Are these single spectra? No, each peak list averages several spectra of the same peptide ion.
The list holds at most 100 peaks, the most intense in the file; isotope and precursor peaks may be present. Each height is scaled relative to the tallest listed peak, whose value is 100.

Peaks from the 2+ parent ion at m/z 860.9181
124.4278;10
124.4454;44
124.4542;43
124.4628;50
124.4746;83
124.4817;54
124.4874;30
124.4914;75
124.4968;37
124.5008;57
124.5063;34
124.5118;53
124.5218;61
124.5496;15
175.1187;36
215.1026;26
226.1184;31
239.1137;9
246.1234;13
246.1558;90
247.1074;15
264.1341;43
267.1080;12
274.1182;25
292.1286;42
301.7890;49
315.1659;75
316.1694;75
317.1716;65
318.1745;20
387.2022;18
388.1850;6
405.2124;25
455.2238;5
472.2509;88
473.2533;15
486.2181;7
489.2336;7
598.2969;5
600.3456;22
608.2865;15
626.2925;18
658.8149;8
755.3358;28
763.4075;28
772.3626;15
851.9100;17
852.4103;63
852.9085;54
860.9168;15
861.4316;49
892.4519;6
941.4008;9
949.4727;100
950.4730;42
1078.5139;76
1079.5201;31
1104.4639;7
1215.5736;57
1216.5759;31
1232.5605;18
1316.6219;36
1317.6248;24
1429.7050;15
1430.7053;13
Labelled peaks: 175.1187 y1 +R, 246.1558 y2 +A, 472.2509 y4 +PE, 600.3456 y5 +K, 763.4075 y6 +Y, 892.4519 y7 +E, 949.4727 y8 +G, 1078.5139 y9 +E, 1215.5736 y10 +H, 608.2865 y10++, 1316.6219 y11 +T, 658.8149 y11++, 1429.7050 y12 +L, 292.1286 b2 +QY, 405.2124 b3 +L, 772.3626 b6 +THE, 455.2238 y4-NH3, 274.1182 b2-H2O, 387.2022 b3-H2O, 388.1850 b3-NH3, 489.2336 b4-NH3, 626.2925 b5-NH3, 755.3358 b6-NH3, 941.4008 b8-NH3, 1104.4639 b9-NH3, 1232.5605 b10-NH3, 264.1341 a2, 851.9100 prec-H2O++, 852.4103 prec-NH3++, 860.9168 prec++, 239.1137 TH internal, 267.1080 HE internal, 473.2533 y4 13C, 852.9085 prec-NH3++ 13C, 950.4730 y8 13C, 1079.5201 y9 13C, 1216.5759 y10 13C, 1317.6248 y11 13C, 1430.7053 y12 13C
Rank 1: QYLTHEGEYKPEAR (0.99)
Modifications: none
Calculated mass: 1719.8216 Da
Explained intensity: 52%
Cleavages seen: 11 of 13
Species: Escherichia coli

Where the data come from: Organism: Escherichia coli. Which fragmentation method? HCD.